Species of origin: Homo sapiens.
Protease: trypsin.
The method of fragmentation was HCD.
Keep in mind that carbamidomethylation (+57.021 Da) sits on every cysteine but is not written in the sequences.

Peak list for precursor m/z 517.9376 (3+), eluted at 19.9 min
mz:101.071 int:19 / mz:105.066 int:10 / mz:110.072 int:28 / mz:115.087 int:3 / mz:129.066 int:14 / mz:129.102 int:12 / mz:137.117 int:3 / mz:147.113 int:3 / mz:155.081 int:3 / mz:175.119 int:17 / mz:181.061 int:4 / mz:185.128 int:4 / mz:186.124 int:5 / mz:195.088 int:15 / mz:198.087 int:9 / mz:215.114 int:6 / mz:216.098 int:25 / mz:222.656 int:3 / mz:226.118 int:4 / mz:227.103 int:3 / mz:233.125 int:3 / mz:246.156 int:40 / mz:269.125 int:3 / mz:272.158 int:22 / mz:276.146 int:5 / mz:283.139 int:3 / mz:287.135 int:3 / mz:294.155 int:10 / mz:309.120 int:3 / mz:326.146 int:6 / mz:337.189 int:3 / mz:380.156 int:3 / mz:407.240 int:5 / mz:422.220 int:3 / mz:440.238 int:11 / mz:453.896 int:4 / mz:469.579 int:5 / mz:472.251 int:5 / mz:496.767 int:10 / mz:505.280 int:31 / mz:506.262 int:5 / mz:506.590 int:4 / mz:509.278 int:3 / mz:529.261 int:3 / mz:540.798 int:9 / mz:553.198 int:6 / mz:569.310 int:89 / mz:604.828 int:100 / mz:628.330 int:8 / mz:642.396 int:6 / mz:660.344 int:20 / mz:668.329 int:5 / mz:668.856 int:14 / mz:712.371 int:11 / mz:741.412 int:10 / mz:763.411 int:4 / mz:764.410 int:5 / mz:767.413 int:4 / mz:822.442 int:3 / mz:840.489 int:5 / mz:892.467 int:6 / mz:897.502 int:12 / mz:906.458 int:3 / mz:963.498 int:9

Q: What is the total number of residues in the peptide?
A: Residues: 16.

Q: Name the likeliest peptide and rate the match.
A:
#1 GASQAGAPQGRVPEAR, firm

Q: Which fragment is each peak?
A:
ion	m/z
a2	101.071
b2	129.066
y1	175.119
b3-H2O	198.087
b3	216.098
int(PQ)	226.118
int(PE)	227.103
y2	246.156
int(ASQ-H2O)	269.125
int(PQG)	283.139
int(ASQ)	287.135
b4-H2O	326.146
y4	472.251
y9-NH3²⁺	496.767
y9²⁺	505.280
y10²⁺	540.798
y11²⁺	569.310
y12²⁺	604.828
y13-NH3²⁺	660.344
y13²⁺	668.856
y14²⁺	712.371
y7-NH3	767.413

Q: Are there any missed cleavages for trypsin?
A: 1 found, after R11.

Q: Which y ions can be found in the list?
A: y1, y2, y4, y9, y10, y11, y12, y13 and y14.

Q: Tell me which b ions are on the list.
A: b2 and b3.

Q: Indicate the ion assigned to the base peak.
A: The peak at m/z 604.828 is the ion y12²⁺, which here means the last 12 residues (AGAPQGRVPEAR), charge 2+.